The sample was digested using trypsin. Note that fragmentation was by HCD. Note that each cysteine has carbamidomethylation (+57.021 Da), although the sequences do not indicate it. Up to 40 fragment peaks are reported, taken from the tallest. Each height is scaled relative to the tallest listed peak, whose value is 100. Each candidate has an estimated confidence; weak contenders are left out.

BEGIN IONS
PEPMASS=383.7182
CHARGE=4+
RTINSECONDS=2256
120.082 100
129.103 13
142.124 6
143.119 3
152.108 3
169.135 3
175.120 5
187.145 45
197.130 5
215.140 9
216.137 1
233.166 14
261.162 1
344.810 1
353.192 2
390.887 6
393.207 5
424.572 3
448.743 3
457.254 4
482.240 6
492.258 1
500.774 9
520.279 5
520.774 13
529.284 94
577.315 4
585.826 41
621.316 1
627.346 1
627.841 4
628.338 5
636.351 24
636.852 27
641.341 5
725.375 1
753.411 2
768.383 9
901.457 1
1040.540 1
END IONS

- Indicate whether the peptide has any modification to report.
  Modifications to report: none.

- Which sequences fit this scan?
  FLTLGSKFRYSGR, probability 99%

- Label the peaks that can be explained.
  immonium F	120.082
y1+	175.120
internal LT-CO	187.145
internal LT-H2O	197.130
internal LT	215.140
internal SK	216.137
a2+	233.166
b2+	261.162
y9+++	353.192
y10+++	390.887
y6++	393.207
y11+++	424.572
y7-NH3++	448.743
y7++	457.254
y4+	482.240
y8-NH3++	492.258
y8++	500.774
y9-H2O++	520.279
y9-NH3++	520.774
y9++	529.284
y10-NH3++	577.315
y10++	585.826
y5-NH3+	621.316
y11-H2O++	627.346
y11-NH3++	627.841
y11-NH3++ 13C	628.338
y11++	636.351
y11++ 13C	636.852
y6-NH3+	768.383
y9-NH3+	1040.540